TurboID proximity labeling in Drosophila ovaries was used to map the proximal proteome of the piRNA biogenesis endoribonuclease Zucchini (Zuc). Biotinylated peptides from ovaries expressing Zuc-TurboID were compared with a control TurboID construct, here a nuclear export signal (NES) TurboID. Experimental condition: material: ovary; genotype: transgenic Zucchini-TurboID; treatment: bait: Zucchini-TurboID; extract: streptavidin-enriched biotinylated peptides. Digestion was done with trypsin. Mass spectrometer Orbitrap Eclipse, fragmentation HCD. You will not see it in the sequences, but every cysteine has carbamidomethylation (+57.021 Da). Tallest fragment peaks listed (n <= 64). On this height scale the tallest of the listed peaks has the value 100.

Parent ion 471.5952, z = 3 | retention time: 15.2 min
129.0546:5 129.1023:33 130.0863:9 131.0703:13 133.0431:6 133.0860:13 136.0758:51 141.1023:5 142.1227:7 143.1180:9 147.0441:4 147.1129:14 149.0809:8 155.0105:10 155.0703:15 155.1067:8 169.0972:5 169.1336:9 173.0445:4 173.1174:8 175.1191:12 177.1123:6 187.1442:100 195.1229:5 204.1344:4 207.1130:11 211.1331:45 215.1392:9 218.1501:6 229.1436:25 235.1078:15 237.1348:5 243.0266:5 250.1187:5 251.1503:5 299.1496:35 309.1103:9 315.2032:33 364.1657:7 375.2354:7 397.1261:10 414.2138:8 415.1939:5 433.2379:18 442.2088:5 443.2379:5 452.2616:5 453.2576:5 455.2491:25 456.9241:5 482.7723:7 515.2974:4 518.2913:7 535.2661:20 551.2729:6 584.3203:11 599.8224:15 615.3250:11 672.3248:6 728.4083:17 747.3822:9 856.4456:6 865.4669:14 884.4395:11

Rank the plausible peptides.
  TIYAVHIYHPAK (0.99)

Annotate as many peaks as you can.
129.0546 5 ?
129.1023 33 y1-H2O
130.0863 9 y1-NH3
131.0703 13 ?
133.0431 6 ?
133.0860 13 ?
136.0758 51 imm(Y)
141.1023 5 ?
142.1227 7 ?
143.1180 9 ?
147.0441 4 ?
147.1129 14 y1
149.0809 8 ?
155.0105 10 ?
155.0703 15 ?
155.1067 8 ?
169.0972 5 ?
169.1336 9 ?
173.0445 4 ?
173.1174 8 ?
175.1191 12 ?
177.1123 6 ?
187.1442 100 a2
195.1229 5 ?
204.1344 4 ?
207.1130 11 ?
211.1331 45 ?
215.1392 9 b2
218.1501 6 y2
229.1436 25 ?
235.1078 15 ?
237.1348 5 ?
243.0266 5 ?
250.1187 5 ?
251.1503 5 ?
299.1496 35 ?
309.1103 9 ?
315.2032 33 y3
364.1657 7 ?
375.2354 7 ?
397.1261 10 ?
414.2138 8 internal-HIY
415.1939 5 ?
433.2379 18 y7++
442.2088 5 ?
443.2379 5 ?
452.2616 5 y4
453.2576 5 ?
455.2491 25 ?
456.9241 5 ?
482.7723 7 y8++
515.2974 4 ?
518.2913 7 y9++
535.2661 20 ?
551.2729 6 internal-HIYH
584.3203 11 ?
599.8224 15 y10++
615.3250 11 y5
672.3248 6 ?
728.4083 17 y6
747.3822 9 ?
856.4456 6 ?
865.4669 14 y7
884.4395 11 ?

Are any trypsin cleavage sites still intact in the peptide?
No.

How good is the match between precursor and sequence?
The calculated m/z is 471.5943, so the error is +1.8 ppm.